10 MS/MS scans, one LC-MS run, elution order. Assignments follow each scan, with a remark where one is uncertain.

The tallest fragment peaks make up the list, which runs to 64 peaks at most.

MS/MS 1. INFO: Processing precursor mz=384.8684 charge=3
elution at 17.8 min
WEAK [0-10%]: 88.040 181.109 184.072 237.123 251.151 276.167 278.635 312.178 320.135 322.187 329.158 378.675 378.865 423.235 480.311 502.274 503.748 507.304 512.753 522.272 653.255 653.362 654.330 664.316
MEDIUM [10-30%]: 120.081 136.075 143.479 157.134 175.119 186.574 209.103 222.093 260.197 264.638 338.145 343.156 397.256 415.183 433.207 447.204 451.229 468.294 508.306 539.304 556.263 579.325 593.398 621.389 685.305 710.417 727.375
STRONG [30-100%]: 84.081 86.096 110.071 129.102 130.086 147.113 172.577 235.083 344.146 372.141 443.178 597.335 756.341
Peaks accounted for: 84.081: Imm-K-NH3, 86.096: Imm-L/I, 110.071: Imm-H, 129.102: y1-H2O, 130.086: y1-NH3, 147.113: y1, 181.109: internal-HA-CO, 186.574: b3^2+, 209.103: internal-HA, 222.093: b4^2+, 235.083: b2, 251.151: internal-HL, 260.197: y2, 278.635: b5^2+, 320.135: internal-EAH-H2O, 322.187: internal-HAL, 338.145: internal-EAH, 343.156: b6^2+, 344.146: a3, 372.141: b3, 378.675: b7^2+, 378.865: prec-H2O^3+, 397.256: y3, 415.183: a4, 443.178: b4, 447.204: b8^2+, 451.229: internal-HALE, 468.294: y4, 503.748: b9^2+, 556.263: b5, 579.325: y5-H2O, 597.335: y5, 685.305: b6, 710.417: y6, 756.341: b7
Top candidate: HN[-17.0265]HALEAHLK (confidence 75%)

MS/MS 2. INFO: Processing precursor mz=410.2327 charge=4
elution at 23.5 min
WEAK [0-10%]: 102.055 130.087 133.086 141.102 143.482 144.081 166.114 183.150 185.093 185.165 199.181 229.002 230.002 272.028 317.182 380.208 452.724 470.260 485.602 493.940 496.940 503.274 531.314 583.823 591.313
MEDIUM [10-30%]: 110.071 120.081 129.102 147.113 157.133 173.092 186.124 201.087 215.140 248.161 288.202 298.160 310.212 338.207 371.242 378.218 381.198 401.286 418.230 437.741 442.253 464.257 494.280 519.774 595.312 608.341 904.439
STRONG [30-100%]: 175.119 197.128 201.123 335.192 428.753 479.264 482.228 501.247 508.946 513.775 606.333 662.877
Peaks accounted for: 102.055: Imm-E, 110.071: Imm-H, 157.133: a2, 166.114: y2^2+, 175.119: y1, 418.230: y7-NH3^2+, 442.253: y11^3+, 470.260: y8^2+, 508.946: y13^3+, 513.775: y9^2+, 606.333: y10^2+, 662.877: y11^2+
Top candidate: IAELK[+57.0215]SSIAAHERR (confidence 85%)
Calculated monoisotopic mass: 1636.9009 Da | Intensity explained: 27% | Order not fixed by the main ion series: A2-E3, S7-E12

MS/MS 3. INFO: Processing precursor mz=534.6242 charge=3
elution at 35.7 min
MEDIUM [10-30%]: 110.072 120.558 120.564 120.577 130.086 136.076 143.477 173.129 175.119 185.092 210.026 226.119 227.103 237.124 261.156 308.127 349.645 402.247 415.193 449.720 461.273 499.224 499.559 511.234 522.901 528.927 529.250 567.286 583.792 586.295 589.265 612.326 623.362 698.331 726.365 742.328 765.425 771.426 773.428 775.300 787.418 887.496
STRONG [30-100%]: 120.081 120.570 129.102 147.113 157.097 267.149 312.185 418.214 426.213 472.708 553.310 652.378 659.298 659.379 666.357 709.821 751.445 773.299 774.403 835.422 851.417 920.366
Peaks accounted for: 129.102: y1-H2O, 130.086: y1-NH3, 147.113: y1, 175.119: b3-H2O^2+, 426.213: y7^2+, 553.310: b5, 652.378: b6, 751.445: b7, 851.417: y7
Top candidate: IRPADVVPETIM[+31.9898]TK (confidence 40%)

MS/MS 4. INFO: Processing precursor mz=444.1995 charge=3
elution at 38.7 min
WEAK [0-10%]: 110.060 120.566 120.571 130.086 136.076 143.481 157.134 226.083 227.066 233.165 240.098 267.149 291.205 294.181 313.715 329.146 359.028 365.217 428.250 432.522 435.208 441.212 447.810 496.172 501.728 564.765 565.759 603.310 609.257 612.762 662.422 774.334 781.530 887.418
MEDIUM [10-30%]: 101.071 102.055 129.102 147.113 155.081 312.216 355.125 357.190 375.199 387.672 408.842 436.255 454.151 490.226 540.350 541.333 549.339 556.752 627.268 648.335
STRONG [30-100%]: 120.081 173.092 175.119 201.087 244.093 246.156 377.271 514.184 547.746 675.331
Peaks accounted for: 101.071: Imm-Q, 102.055: Imm-E, 120.081: Imm-F, 173.092: a2, 175.119: y1, 201.087: b2, 244.093: internal-QD, 246.156: y2, 329.146: b3, 357.190: y3-H2O, 375.199: y3, 387.672: y6^2+, 435.208: y7-H2O^2+, 496.172: y4-H2O, 501.728: y8^2+, 514.184: y4, 556.752: y9-H2O^2+, 565.759: y9^2+, 609.257: y5-H2O, 627.268: y5, 774.334: y6, 887.418: y7
Top candidate: AEQDLFIDEAR and an aluminium ion in place of three protons (+23.958 Da), position not fixed by the fragments (confidence 90%)

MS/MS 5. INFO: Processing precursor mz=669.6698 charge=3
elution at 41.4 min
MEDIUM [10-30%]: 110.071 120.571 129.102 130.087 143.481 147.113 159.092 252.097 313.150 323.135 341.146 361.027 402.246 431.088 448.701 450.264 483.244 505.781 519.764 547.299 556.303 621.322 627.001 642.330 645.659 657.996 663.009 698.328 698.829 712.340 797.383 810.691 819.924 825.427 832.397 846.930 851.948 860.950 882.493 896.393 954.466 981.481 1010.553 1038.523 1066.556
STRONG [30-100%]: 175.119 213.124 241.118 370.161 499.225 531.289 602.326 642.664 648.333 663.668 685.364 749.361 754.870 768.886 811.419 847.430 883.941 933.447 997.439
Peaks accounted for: 175.119: y1, 402.246: y3, 531.289: y4, 602.326: y5, 648.333: prec-CH4SO^3+, 663.668: prec-H2O^3+, 685.364: y6-CH4SO, 749.361: y6, 811.419: y14^2+
Top candidate: [+42.0106]-VDELKGTLQTMM[+15.9949]AENIR (confidence 70%)

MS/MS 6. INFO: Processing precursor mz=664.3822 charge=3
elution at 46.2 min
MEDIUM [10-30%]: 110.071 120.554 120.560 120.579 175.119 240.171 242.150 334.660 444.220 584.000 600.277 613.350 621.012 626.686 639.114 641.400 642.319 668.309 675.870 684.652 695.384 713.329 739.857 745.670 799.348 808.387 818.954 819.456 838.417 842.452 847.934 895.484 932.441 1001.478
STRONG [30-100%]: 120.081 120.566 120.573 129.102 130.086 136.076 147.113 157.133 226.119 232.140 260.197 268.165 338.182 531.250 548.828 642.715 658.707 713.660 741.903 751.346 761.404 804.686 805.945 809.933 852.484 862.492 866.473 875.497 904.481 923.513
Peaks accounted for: 129.102: y1-H2O, 130.086: y1-NH3, 147.113: y1, 240.171: a2, 260.197: y2, 268.165: b2, 548.828: y10^2+, 613.350: y11^2+, 641.400: y6, 658.707: prec-NH3^3+, 675.870: b11^2+, 741.903: y13^2+, 761.404: b13^2+, 805.945: y14^2+, 809.933: b14^2+, 862.492: y15^2+, 866.473: b15^2+, 895.484: b7
Top candidate: [+26.0157]-LQLKQEEIRADNGPIIK (confidence 85%)
Calculated monoisotopic mass: 1990.1211 Da | Intensity explained: 38% | Order not fixed by the main ion series: L1-Q2, Q5-E6, I8-D11, N12-G13

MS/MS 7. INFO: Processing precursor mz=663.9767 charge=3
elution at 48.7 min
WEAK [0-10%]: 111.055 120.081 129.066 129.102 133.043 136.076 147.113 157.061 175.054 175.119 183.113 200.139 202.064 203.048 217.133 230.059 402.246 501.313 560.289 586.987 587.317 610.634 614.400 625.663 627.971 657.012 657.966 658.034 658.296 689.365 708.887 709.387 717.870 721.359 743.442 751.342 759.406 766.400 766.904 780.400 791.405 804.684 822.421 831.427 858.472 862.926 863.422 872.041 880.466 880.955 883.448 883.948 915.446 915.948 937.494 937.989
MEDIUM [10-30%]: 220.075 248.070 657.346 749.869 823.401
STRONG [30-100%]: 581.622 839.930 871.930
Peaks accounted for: 120.081: Imm-F, 133.043: a1, 175.119: y1, 220.075: a2, 230.059: b2-H2O, 248.070: b2, 402.246: y3, 501.313: y4, 581.622: y14^3+, 610.634: y15^3+, 614.400: y5, 658.296: prec-NH3^3+, 717.870: y12-CH4SO^2+, 721.359: y11^2+, 743.442: y6, 749.869: y12^2+, 791.405: y13-CH4SO^2+, 823.401: y13^2+, 839.930: y14-CH4SO^2+, 858.472: y7, 862.926: y14-H2O^2+, 863.422: y14-NH3^2+, 871.930: y14^2+, 883.448: y15-CH4SO^2+, 883.948: y15-CH4SO^2+ M+1, 915.446: y15^2+, 915.948: y15^2+ M+1
Top candidate: C[+57.0215]SPFGM[+15.9949]EH[+57.0215]LDEIVVQR (confidence 50%) / C[+57.0215]SPFGM[+15.9949]E[+57.0215]HLDEIVVQR (confidence 20%)
These differ only in where the modification sits.

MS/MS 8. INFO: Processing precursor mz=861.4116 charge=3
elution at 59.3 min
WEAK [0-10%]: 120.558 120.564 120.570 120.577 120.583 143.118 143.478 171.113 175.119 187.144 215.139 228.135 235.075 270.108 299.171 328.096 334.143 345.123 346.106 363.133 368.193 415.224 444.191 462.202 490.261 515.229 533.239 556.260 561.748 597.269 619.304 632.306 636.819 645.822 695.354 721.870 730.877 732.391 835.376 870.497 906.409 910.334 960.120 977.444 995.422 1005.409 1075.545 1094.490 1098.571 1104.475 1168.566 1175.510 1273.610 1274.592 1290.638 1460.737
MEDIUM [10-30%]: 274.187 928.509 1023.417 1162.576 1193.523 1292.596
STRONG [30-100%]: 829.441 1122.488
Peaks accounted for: 143.118: internal-VA-CO, 171.113: internal-VA, 175.119: y1, 228.135: internal-VQ, 235.075: internal-SM[+15.9949], 270.108: b3-H2O, 274.187: y2, 299.171: internal-AVQ, 334.143: internal-SM[+15.9949]V, 345.123: internal-QSM[+15.9949]-H2O, 363.133: internal-QSM[+15.9949], 415.224: y7^2+, 462.202: internal-VQSM[+15.9949], 490.261: y4, 556.260: internal-PLETD, 561.748: b9^2+, 597.269: b10^2+, 619.304: y5, 636.819: y11-H2O^2+, 645.822: y11^2+, 695.354: y12^2+, 721.870: y13-H2O^2+, 730.877: y13^2+, 732.391: y6, 829.441: y7, 910.334: b7, 928.509: y8, 995.422: a8, 1005.409: b8-H2O, 1023.417: b8, 1075.545: y9, 1094.490: a9, 1104.475: b9-H2O, 1122.488: b9, 1162.576: y10, 1175.510: b10-H2O, 1193.523: b10, 1273.610: y11-NH3, 1274.592: b11-H2O, 1290.638: y11, 1292.596: b11, 1460.737: y13
Top candidate: DTAWEC[+47.9847]RLVAVQSM[+15.9949]VPLETDVR (confidence 85%)
Calculated monoisotopic mass: 2581.2152 Da | Intensity explained: 83% | Order not fixed by the main ion series: D1-R7, T19-D20

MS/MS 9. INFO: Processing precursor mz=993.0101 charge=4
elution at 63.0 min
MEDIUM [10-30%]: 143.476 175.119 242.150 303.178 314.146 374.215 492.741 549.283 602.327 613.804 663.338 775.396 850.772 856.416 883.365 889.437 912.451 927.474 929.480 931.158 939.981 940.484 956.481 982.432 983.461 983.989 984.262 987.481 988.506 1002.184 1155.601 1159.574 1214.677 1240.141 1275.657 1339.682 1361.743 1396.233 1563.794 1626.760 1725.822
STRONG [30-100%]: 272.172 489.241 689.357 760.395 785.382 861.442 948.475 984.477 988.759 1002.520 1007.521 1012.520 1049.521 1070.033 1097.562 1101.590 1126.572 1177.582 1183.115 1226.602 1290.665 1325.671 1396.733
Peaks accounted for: 175.119: y1, 242.150: internal-QL, 303.178: y2, 314.146: internal-NAQ, 374.215: y3, 489.241: y4, 602.327: y5, 689.357: y6, 760.395: y7, 861.442: y8, 948.475: y9, 956.481: b18^2+, 988.506: prec-H2O^4+, 988.759: prec-NH3^4+, 1049.521: y10, 1159.574: y11-H2O, 1177.582: y11, 1290.665: y12, 1396.733: b26^2+
Top candidate: RSEADALAQLEVGEDVK[+43.0058]GIDIINAQLQTSTASIDAQR (confidence 40%)

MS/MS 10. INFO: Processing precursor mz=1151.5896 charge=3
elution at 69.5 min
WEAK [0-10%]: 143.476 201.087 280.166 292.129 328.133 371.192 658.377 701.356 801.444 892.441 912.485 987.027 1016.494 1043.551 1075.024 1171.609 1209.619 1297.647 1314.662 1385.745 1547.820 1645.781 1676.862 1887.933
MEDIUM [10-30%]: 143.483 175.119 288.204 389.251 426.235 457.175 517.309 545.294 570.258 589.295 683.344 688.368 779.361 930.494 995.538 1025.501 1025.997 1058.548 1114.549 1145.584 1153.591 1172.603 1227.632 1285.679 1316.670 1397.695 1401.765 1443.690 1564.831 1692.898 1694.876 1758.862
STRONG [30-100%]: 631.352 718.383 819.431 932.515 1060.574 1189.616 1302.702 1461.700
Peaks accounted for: 175.119: y1, 201.087: internal-AE, 288.204: y2, 292.129: internal-QY, 371.192: internal-LEQ, 389.251: y3, 426.235: internal-PSIQ, 517.309: y4, 589.295: internal-PSIQY, 631.352: y5, 688.368: internal-PSIQYV, 701.356: y6-NH3, 718.383: y6, 819.431: y7, 912.485: b8-NH3, 932.515: y8, 987.027: y17-NH3^2+, 995.538: y17^2+, 1043.551: y9-NH3, 1060.574: y9, 1114.549: b10-NH3, 1145.584: prec-NH3^3+, 1171.609: y10-H2O, 1172.603: y10-H2O M+1, 1189.616: y10, 1227.632: b11-NH3, 1285.679: y11-NH3, 1302.702: y11, 1314.662: b12-NH3, 1401.765: y12, 1564.831: y13, 1692.898: y14
Top candidate: C[+57.0215]LAEILKTDSLSMPSIQYVLEQLTSNQTLR with an M+1 precursor (confidence 90%)
Calculated monoisotopic mass: 3450.7738 Da | Intensity explained: 64% | Order not fixed by the main ion series: C1-M13, P14-I16

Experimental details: The sample was taken from Caenorhabditis elegans. Recorded for this sample: treatment: BS3 cross-linking; dose: 0.5 mM BS3; extract: in-gel trypsin digest of cross-linked bands. Digestion was done with trypsin. Tandem mass spectra were obtained on Orbitrap Ascend.